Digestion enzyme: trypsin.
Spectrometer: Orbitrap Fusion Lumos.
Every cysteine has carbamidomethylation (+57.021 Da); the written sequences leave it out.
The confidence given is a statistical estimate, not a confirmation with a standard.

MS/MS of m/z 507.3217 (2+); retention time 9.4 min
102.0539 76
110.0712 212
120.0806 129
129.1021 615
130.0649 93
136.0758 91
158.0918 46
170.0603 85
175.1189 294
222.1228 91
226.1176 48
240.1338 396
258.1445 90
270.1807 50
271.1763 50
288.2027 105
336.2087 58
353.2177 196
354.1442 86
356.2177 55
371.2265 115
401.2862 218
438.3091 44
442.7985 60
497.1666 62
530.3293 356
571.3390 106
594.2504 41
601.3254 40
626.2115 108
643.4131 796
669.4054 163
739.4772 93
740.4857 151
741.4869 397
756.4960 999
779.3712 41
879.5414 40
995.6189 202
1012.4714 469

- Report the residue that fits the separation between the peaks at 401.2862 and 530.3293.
  The observed gap, 129.0431, agrees with the residue mass of glutamate (E), 129.0426.

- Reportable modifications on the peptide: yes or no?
  No, none.

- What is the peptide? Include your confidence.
  1) EKLLELIR (fairly high, 90%)
2) EKILEIIR (very low, 5%)
Mass alone cannot separate the I and L versions.

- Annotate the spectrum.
  - 175.1189: y1
- 288.2027: y2
- 401.2862: y3
- 530.3293: y4
- 643.4131: y5
- 756.4960: y6
- 442.7985: y7++
- 258.1445: b2
- 371.2265: b3
- 158.0918: y1-NH3
- 271.1763: y2-NH3
- 739.4772: y6-NH3
- 240.1338: b2-H2O
- 353.2177: b3-H2O
- 102.0539: a1
- 356.2177: internal LLE

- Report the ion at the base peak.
  m/z 756.4960 is y6: the last 6 residues (LLELIR), charge 1+.